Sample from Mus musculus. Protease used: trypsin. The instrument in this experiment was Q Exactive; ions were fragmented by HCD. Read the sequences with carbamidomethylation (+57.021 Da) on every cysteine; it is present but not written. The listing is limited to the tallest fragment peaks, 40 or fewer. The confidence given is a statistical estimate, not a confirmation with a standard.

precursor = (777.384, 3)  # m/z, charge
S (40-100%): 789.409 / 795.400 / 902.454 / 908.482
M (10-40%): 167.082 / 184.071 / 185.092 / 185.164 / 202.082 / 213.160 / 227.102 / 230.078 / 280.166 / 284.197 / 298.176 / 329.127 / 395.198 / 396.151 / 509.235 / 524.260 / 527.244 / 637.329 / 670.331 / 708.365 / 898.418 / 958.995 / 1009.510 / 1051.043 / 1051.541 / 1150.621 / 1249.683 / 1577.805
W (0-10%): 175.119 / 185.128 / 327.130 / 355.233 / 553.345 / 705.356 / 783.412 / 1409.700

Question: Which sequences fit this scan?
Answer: NDPSLPEPACVK[GG]ISALEGYR
P(correct): 0.99

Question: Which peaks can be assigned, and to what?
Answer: 175.119 y1 +R, 395.198 y3 +GY, 637.329 y5 +LE, 708.365 y6 +A, 795.400 y7 +S, 908.482 y8 +I, 1150.621 y9 +K[GG], 1249.683 y10 +V, 1409.700 y11 +C, 705.356 y11^2+, 1577.805 y13 +PA, 789.409 y13^2+, 902.454 y15^2+ +PE, 958.995 y16^2+ +L, 1051.043 y18^2+ +PS, 230.078 b2 +ND, 327.130 b3 +P, 527.244 b5 +SL, 396.151 b4-18, 509.235 b5-18, 202.082 a2, 167.082 int(PS-18), 185.092 int(PS), 185.128 int(AL), 227.102 int(PE), 280.166 int(PSL-18), 298.176 int(PSL), 329.127 int(PAC), 670.331 int(PACVK[GG]), 783.412 int(PACVK[GG]I), 1051.541 y18^2+ iso1

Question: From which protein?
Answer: Asparagine--tRNA ligase, cytoplasmic (Nars1, Q8BP47), residues 116 to 135.